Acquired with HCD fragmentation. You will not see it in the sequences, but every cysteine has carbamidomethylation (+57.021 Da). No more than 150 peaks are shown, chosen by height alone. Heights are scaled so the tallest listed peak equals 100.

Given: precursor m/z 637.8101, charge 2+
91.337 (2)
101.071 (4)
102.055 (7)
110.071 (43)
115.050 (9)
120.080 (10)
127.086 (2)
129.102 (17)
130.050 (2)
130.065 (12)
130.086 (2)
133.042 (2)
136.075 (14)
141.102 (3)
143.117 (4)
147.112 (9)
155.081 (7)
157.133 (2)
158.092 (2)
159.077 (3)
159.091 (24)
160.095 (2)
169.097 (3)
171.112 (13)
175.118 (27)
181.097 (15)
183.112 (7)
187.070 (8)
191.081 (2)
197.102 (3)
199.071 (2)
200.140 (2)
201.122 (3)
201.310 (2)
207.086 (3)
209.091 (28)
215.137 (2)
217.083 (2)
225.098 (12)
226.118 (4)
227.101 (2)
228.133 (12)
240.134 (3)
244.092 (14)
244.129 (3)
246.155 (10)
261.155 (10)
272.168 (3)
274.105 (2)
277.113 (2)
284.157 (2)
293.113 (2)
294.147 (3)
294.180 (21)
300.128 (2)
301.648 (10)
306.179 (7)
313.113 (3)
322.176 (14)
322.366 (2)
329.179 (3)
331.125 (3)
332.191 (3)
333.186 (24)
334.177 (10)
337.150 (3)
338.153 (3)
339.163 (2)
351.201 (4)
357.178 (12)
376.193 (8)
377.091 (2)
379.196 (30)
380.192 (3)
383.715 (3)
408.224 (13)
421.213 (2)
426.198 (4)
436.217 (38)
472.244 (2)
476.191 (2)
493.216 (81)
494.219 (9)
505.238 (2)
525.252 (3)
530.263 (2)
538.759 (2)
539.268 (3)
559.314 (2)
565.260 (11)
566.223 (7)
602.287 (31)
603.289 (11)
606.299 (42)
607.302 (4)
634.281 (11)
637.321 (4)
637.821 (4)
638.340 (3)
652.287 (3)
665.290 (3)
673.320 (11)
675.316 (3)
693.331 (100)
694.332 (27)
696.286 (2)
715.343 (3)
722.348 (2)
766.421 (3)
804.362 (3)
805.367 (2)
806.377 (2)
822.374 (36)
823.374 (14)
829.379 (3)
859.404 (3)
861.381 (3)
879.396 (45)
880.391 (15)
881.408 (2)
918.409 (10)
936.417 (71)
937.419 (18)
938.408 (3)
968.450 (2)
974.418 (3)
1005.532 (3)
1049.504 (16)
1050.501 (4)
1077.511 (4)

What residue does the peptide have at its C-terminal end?
Arginine, i.e. R.

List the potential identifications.
1. QPLGGESICSAR	secure, 99%

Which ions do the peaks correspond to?
693.331 -> y6, 493.216 -> y4, 936.417 -> y9, 879.396 -> y8, 606.299 -> y5, 436.217 -> b5-NH3, 822.374 -> y7, 379.196 -> b4-NH3, 209.091 -> b2-NH3, 694.332 -> y6 isotope, 175.118 -> y1, 333.186 -> y3, 937.419 -> y9 isotope, 1049.504 -> y10, 880.391 -> y8 isotope, 244.092 -> int GGE, 823.374 -> y7 isotope, 322.176 -> b3-NH3, 171.112 -> int LG, 228.133 -> int LGG, 357.178 -> int LGGE, 565.260 -> b6-NH3, 918.409 -> y9-H2O, 246.155 -> y2, 115.050 -> int GG, 494.219 -> y4 isotope, 187.070 -> int GE, 102.055 -> immonium E, 183.112 -> int SI-H2O, 226.118 -> b2, 101.071 -> a1, 1050.501 -> y10 isotope, 607.302 -> y5 isotope, 143.117 -> int LG-CO, 525.252 -> y10++, 159.077 -> int SA, 331.125 -> int GGES, 675.316 -> y6-H2O, 804.362 -> y7-H2O, 861.381 -> y8-H2O, 201.122 -> int SI, 652.287 -> b7-NH3, 476.191 -> y4-NH3, 806.377 -> y7-H2O 2nd isotope, 805.367 -> y7-H2O isotope, 158.092 -> y1-NH3, 217.083 -> int ES, 133.042 -> immonium C(cam), 199.071 -> int ES-H2O